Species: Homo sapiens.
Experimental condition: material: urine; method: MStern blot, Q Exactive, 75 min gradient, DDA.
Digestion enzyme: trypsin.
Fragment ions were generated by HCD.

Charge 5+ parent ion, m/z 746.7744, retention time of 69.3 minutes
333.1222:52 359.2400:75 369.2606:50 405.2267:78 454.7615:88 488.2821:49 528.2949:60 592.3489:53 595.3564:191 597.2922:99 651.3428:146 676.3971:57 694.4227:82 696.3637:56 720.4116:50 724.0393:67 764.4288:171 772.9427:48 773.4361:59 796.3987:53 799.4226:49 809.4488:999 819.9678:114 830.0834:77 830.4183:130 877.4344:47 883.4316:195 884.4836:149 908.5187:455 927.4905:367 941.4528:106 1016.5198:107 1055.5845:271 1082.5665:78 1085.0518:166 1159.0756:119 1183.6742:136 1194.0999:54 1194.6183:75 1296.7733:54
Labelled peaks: 359.2400 -> y3; 488.2821 -> y4; 651.3428 -> y5; 764.4288 -> y6; 927.4905 -> y7; 1055.5845 -> y8; 528.2949 -> y8++; 1183.6742 -> y9; 592.3489 -> y9++; 1296.7733 -> y10; 772.9427 -> y12++; 1016.5198 -> y16++; 1085.0518 -> y17++; 1194.0999 -> y19++; 796.3987 -> y19+++; 830.0834 -> y20+++; 883.4316 -> y21+++; 1082.5665 -> b9; 720.4116 -> b6-NH3; 333.1222 -> internal-C[Carbamidomethyl]TA; 830.4183 -> y20+++ isotope
Match: [Carbamyl]-LVRPEVDVMC[Carbamidomethyl]TAFHDNEETFLKKYLYEIAR, 85%; else something unlisted, 15%
Error: +0.7 ppm
Intensity explained: 45%
Protein: Albumin (ALB, P02768)
Residues: 139-168
Organism: Homo sapiens
Residues whose order the peaks leave open: L1-M9, A12-F13, D15-E18, T19-F20, I28-R30